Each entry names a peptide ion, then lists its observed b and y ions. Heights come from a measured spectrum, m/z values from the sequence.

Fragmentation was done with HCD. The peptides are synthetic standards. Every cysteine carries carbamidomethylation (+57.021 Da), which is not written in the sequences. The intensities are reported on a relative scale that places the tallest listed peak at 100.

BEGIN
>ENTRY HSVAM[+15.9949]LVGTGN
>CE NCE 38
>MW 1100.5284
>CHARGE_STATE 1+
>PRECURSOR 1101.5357
	133.061 | 2% [y1]
	190.082 | 6% [y2]
	225.098 | 100% [b2]
	291.130 | 3% [y3]
	324.167 | 40% [b3]
	348.151 | 4% [y4]
	395.204 | 47% [b4]
	447.220 | 3% [y5]
	542.239 | 32% [b5]
	655.323 | 18% [b6]
	754.392 | 3% [b7]
END

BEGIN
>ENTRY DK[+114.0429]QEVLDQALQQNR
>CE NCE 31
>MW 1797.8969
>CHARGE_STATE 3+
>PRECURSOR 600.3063
	175.119 | 8% [y1]
	273.143 | 4% [y4 2+]
	289.162 | 12% [y2]
	329.685 | 10% [y5 2+]
	357.674 | 4% [b5 2+]
	358.172 | 10% [b2]
	414.217 | 3% [b6 2+]
	417.220 | 38% [y3]
	429.233 | 3% [y7 2+]
	471.730 | 9% [b7 2+]
	486.231 | 13% [b3]
	535.759 | 7% [b8 2+]
	545.279 | 100% [y4]
	571.278 | 10% [b9 2+]
	615.273 | 14% [b4]
	658.363 | 88% [y5]
	714.342 | 44% [b5]
	729.400 | 56% [y6]
	827.426 | 21% [b6]
	857.459 | 17% [y7]
	942.453 | 12% [b7]
	972.486 | 20% [y8]
	1070.511 | 6% [b8]
	1085.570 | 5% [y9]
	1141.548 | 13% [b9]
END

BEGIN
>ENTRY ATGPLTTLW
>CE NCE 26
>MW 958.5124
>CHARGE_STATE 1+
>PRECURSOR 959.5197
	205.097 | 4% [y1]
	318.181 | 9% [y2]
	327.166 | 4% [b4]
	419.229 | 4% [y3]
	440.250 | 28% [b5]
	520.277 | 21% [y4]
	541.298 | 51% [b6]
	642.346 | 51% [b7]
	730.413 | 33% [y6]
	755.430 | 100% [b8]
	787.435 | 49% [y7]
	888.483 | 4% [y8]
END

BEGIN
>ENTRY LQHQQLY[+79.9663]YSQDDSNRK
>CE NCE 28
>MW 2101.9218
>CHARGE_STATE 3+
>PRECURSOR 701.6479
	147.113 | 2% [y1]
	242.150 | 20% [b2]
	252.648 | 8% [y4 2+]
	303.214 | 2% [y2]
	310.162 | 14% [y5 2+]
	318.167 | 3% [b5 2+]
	367.675 | 6% [y6 2+]
	379.209 | 17% [b3]
	417.257 | 2% [y3]
	431.704 | 9% [y7 2+]
	475.220 | 21% [y8 2+]
	496.223 | 22% [b7 2+]
	504.289 | 18% [y4]
	507.267 | 13% [b4]
	556.752 | 13% [y9 2+]
	577.755 | 5% [b8 2+]
	619.316 | 21% [y5]
	621.271 | 100% [b9 2+]
	635.326 | 13% [b5]
	678.267 | 9% [y10 2+]
	734.343 | 43% [y6]
	734.809 | 11% [y11 2+]
	748.410 | 20% [b6]
	798.838 | 5% [y12 2+]
	862.401 | 23% [y7]
	862.867 | 11% [y13 2+]
	931.397 | 70% [y14 2+]
	949.433 | 28% [y8]
	991.440 | 26% [b7]
	1112.497 | 14% [y9]
	1154.503 | 10% [b8]
	1241.535 | 3% [b9]
	1355.526 | 3% [y10]
END

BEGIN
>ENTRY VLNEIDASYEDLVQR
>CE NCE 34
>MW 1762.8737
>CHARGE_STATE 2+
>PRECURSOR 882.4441
	175.119 | 17% [y1]
	213.160 | 26% [b2]
	303.178 | 17% [y2]
	327.203 | 27% [b3]
	402.246 | 12% [y3]
	456.245 | 32% [b4]
	515.330 | 40% [y4]
	569.329 | 3% [b5]
	630.357 | 18% [y5]
	684.356 | 2% [b6]
	759.400 | 19% [y6]
	922.463 | 32% [y7]
	1009.495 | 55% [y8]
	1080.532 | 53% [y9]
	1195.559 | 100% [y10]
	1308.643 | 35% [y11]
	1437.686 | 9% [y12]
	1551.729 | 6% [y13]
END

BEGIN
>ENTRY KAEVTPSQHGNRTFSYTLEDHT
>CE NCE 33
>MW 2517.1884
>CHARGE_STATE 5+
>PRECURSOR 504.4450
	120.066 | 16% [y1]
	200.139 | 12% [b2]
	257.124 | 26% [y2]
	265.153 | 7% [b5 2+]
	329.182 | 22% [b3]
	372.151 | 21% [y3]
	428.250 | 100% [b4]
	489.754 | 6% [b9 2+]
	501.194 | 37% [y4]
	529.298 | 9% [b5]
	547.609 | 14% [b15 3+]
	559.925 | 9% [y14 3+]
	614.278 | 23% [y5]
	631.622 | 9% [y16 3+]
	663.973 | 49% [y17 3+]
	715.326 | 9% [y6]
	770.855 | 14% [y13 2+]
	820.911 | 11% [b15 2+]
	839.384 | 13% [y14 2+]
	946.930 | 7% [y16 2+]
END

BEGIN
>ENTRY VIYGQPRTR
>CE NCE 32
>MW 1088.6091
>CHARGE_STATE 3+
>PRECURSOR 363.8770
	175.119 | 12% [y1]
	213.160 | 4% [b2]
	265.164 | 7% [y4 2+]
	276.167 | 4% [y2]
	329.193 | 2% [y5 2+]
	357.704 | 16% [y6 2+]
	439.236 | 100% [y7 2+]
	495.778 | 24% [y8 2+]
	529.320 | 9% [y4]
	657.379 | 1% [y5]
	714.401 | 6% [y6]
	877.464 | 2% [y7]
END

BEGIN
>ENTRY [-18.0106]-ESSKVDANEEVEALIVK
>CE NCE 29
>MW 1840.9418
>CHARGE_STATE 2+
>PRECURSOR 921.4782
	147.113 | 42% [y1]
	246.181 | 88% [y2]
	359.265 | 49% [y3]
	414.198 | 34% [b4]
	471.712 | 2% [b9 2+]
	472.349 | 23% [y4]
	513.267 | 100% [b5]
	536.233 | 13% [b10 2+]
	543.386 | 27% [y5]
	585.767 | 35% [b11 2+]
	628.294 | 56% [b6]
	650.289 | 60% [b12 2+]
	672.429 | 22% [y6]
	685.807 | 47% [b13 2+]
	699.331 | 24% [b7]
	742.349 | 15% [b14 2+]
	771.497 | 16% [y7]
	778.930 | 10% [y14 2+]
	798.891 | 5% [b15 2+]
	813.374 | 11% [b8]
	822.446 | 8% [y15 2+]
	848.425 | 2% [b16 2+]
	900.540 | 20% [y8]
	942.416 | 12% [b9]
	1029.583 | 21% [y9]
	1071.459 | 24% [b10]
	1143.626 | 29% [y10]
	1170.527 | 15% [b11]
	1214.663 | 31% [y11]
	1299.570 | 15% [b12]
	1329.690 | 72% [y12]
	1370.607 | 36% [b13]
	1428.758 | 29% [y13]
	1483.691 | 28% [b14]
	1596.775 | 12% [b15]
	1695.844 | 4% [b16]
END

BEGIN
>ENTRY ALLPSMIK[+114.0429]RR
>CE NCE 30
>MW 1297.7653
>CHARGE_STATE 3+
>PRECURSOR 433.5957
	175.119 | 5% [y1]
	185.128 | 15% [b2]
	298.213 | 1% [b3]
	409.245 | 1% [y5 2+]
	452.761 | 6% [y6 2+]
	501.287 | 100% [y7 2+]
	557.829 | 57% [y8 2+]
	614.371 | 6% [y9 2+]
END